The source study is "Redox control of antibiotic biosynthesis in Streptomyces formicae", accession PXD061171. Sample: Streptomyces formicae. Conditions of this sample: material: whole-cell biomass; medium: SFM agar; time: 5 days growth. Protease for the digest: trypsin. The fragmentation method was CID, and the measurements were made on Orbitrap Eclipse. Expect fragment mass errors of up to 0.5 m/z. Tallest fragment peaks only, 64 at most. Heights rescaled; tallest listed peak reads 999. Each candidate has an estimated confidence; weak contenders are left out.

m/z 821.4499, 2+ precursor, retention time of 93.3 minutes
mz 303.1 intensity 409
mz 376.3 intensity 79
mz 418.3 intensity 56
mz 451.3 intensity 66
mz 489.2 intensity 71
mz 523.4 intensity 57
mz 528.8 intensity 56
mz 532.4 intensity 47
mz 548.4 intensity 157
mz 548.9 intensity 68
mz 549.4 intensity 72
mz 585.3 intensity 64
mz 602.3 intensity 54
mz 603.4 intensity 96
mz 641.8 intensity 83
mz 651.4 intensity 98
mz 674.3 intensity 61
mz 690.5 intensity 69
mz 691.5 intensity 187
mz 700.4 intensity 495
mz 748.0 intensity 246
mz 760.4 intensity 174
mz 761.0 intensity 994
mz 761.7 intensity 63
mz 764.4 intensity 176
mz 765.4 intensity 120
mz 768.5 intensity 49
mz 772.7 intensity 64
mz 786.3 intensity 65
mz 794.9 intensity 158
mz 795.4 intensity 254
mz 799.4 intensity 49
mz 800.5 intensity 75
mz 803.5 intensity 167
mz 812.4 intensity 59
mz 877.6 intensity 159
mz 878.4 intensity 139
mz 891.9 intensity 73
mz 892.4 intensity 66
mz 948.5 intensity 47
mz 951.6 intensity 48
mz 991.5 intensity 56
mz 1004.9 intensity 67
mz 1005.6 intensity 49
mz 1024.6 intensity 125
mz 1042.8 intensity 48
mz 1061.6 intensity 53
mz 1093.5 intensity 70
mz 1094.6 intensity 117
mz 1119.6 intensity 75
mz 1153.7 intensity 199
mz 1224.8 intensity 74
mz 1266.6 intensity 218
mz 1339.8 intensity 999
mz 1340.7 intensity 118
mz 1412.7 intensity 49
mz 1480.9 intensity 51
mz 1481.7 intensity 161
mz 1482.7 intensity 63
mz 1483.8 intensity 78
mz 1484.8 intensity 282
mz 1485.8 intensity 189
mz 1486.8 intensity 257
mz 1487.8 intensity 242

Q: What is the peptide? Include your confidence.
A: [+304.2071]-AFQILFEADQR
How sure: firm
Close rivals: n/a

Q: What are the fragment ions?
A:
| m/z | ion |
|---|---|
| 303.1 | y2 |
| 418.3 | y3 |
| 489.2 | y4 |
| 878.4 | y7 |
| 991.5 | y8 |
| 1119.6 | y9 |
| 1266.6 | y10 |
| 376.3 | b1 |
| 523.4 | b2 |
| 651.4 | b3 |
| 764.4 | b4 |
| 877.6 | b5 |
| 1024.6 | b6 |
| 1153.7 | b7 |
| 1224.8 | b8 |
| 1339.8 | b9 |
| 812.4 | precursor-H2O++ |
| 1340.7 | b9 13C |

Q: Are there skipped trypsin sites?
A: No, none.

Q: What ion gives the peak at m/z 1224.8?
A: It is b8 at m/z 1224.8: the first 8 residues (AFQILFEA), charge 1+.

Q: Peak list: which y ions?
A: y2, y3, y4, y7, y8, y9 and y10.

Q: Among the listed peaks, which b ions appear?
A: b1, b2, b3, b4, b5, b6, b7, b8 and b9.